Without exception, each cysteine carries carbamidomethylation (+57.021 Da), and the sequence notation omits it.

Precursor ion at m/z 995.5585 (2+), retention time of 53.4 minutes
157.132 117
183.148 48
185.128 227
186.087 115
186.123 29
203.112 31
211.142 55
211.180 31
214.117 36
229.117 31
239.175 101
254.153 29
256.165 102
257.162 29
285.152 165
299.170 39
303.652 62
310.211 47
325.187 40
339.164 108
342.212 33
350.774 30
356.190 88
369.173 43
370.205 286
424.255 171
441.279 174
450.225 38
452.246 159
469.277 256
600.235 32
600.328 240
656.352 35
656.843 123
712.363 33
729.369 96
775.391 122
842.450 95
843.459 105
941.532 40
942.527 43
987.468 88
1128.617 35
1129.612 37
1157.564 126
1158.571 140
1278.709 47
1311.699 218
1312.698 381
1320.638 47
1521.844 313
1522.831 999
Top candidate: ALANVPLPSWVLEGPVAEK
Estimated confidence: 0.99
Mods: none; Theoretical neutral mass: 1989.0935 Da; Error: +4.5 ppm; Explained intensity: 44%; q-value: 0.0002; Neutral mass: 1989.102 Da; Stretches of unproven order: A1-L2, P6-L7, P8-W10, G14-K19
Assignments:
157.132,a2
185.128,b2
256.165,b3
299.170,internal-LAN
310.211,internal-VPL
325.187,internal-GPVA
342.212,a4
370.205,b4
424.255,internal-NVPL
441.279,a5
452.246,b5-NH3
469.277,b5
600.328,y6
656.352,y12++
712.363,y7-NH3
729.369,y7
842.450,y8
941.532,y9
1311.699,y12
1521.844,y14

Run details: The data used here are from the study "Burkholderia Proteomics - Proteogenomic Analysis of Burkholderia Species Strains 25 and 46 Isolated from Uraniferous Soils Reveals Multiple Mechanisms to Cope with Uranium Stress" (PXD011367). The sample under study is from Burkholderia sp. H5.7(2011). Recorded for this sample: strain: SRS-46; genome: SAMN08567954; material: cells; treatment: uranyl nitrate; dose: 1000 µM uranium; time: 1 day; medium: 4 M medium with 0.04% yeast extract. The protein sample was treated with trypsin for digestion. The mass spectrometer was Q Exactive.